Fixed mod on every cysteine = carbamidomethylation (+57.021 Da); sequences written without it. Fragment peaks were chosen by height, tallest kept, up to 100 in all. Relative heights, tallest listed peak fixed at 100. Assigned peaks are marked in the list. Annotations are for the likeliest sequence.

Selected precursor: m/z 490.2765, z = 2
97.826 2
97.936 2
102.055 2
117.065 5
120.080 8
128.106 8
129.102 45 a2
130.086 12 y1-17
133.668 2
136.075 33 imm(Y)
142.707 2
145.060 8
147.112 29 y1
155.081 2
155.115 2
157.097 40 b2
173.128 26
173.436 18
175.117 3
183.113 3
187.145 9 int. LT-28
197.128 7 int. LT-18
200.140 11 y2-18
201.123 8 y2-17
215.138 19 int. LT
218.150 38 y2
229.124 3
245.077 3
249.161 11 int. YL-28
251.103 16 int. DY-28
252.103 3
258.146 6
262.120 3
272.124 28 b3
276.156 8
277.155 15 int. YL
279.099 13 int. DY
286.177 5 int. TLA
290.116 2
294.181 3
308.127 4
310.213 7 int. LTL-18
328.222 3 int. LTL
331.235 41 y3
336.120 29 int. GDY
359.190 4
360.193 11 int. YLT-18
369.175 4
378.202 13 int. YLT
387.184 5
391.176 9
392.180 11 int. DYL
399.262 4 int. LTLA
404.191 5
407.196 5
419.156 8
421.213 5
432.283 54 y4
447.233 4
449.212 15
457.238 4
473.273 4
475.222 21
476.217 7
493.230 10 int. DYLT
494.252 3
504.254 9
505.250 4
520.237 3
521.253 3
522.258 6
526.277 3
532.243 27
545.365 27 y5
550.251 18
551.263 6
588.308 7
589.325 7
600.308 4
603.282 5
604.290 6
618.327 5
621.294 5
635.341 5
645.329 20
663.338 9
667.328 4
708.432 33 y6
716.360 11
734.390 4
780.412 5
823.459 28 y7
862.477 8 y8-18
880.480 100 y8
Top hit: VGDYLTLAK
Match confidence: 99%
Modified residues: none
Elemental formula: C45H74N10O14
Precursor mass error: -0.2 ppm
Intensity explained: 64%
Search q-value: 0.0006
Protein match: Glycosyltransferase, group 1 family protein (HMPREF0397_0424, D5RB39)
Protein positions: 340-348
Residues whose order the peaks leave open: none

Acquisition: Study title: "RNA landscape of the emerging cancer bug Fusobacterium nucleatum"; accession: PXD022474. Organism: Fusobacterium nucleatum subsp. nucleatum ATCC 23726. Experimental condition: strain: ATCC 23726. Digestion enzyme: trypsin. The measurements used Orbitrap Fusion as the mass spectrometer and HCD for fragmentation.